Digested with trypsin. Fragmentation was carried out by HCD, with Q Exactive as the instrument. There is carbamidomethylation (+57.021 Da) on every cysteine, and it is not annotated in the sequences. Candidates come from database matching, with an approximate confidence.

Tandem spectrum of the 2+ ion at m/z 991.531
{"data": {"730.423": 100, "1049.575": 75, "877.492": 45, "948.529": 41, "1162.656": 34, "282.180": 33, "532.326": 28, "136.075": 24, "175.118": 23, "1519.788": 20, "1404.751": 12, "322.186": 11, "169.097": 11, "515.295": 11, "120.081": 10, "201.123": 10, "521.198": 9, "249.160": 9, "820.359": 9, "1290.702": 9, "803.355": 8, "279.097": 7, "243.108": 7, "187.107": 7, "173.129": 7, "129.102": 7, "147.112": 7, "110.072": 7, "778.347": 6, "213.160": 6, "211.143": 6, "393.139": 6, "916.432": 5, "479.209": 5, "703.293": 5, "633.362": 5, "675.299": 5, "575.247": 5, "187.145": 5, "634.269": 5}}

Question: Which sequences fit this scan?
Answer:
1) VSLYDNQLTAFPTPIFR (strong)

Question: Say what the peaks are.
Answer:
m/z 120.081: F immonium
m/z 136.075: Y immonium
m/z 169.097: b2-H2O
m/z 173.129: int. SL-CO
m/z 175.118: y1
m/z 187.107: b2
m/z 201.123: int. SL
m/z 211.143: int. PI
m/z 243.108: int. NQ
m/z 279.097: int. YD
m/z 282.180: b3-H2O
m/z 322.186: y2
m/z 393.139: int. YDN
m/z 479.209: int. SLYD
m/z 515.295: y4-NH3
m/z 521.198: int. YDNQ
m/z 532.326: y4
m/z 675.299: b6-NH3
m/z 730.423: y6
m/z 803.355: b7-NH3
m/z 877.492: y7
m/z 916.432: b8-NH3
m/z 948.529: y8
m/z 1049.575: y9
m/z 1162.656: y10
m/z 1404.751: y12
m/z 1519.788: y13

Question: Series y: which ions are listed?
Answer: y1, y2, y4, y6, y7, y8, y9, y10, y12 and y13.